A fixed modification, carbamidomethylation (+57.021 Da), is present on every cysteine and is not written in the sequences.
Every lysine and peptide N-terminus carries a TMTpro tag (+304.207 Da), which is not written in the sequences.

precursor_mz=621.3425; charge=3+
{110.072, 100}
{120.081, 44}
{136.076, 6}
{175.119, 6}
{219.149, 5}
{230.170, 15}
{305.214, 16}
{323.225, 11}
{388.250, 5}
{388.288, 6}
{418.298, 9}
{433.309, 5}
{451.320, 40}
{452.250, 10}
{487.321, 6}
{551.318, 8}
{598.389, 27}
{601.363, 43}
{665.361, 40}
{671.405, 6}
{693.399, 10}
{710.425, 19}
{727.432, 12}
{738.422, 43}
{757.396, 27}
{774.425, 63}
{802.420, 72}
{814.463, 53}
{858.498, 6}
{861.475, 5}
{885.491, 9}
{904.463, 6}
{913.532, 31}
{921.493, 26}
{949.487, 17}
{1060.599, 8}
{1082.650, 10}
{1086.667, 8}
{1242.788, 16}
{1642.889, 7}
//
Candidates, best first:
#1 M[+15.9949]VNHFVSEFK	0.99
Chemical formula: C73[13C]14H134N16[15N]4O22S
Error: +0.2 ppm
Protein match: Heat shock cognate 71 kDa protein-like (LOC103059585, A0A9F2WEE5)
Protein positions: 237-246
Precursor neutral mass: 1861.006 Da
Assigned peaks: 110.072 -> H immonium, 120.081 -> F immonium, 305.214 -> tag ion, 433.309 -> y1-H2O, 451.320 -> y1, 452.250 -> b1, 487.321 -> b2-CH4SO, 551.318 -> b2, 598.389 -> y2, 601.363 -> b3-CH4SO, 665.361 -> b3, 727.432 -> y3, 738.422 -> b4-CH4SO, 774.425 -> a4, 802.420 -> b4, 814.463 -> y4, 885.491 -> b5-CH4SO, 913.532 -> y5, 921.493 -> a5, 949.487 -> b5, 1060.599 -> y6

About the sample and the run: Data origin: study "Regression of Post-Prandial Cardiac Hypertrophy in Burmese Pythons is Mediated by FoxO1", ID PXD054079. The specimen is from Python bivittatus. Sample conditions: material: heart ventricle tissue; mixed: pooled feeding timepoints (TMT multiplex). Proteins were proteolysed with trypsin. Instrument: Q Exactive HF-X. Peaks come from MaxQuant's processed lists, in which most multiply charged fragments are given as 1+.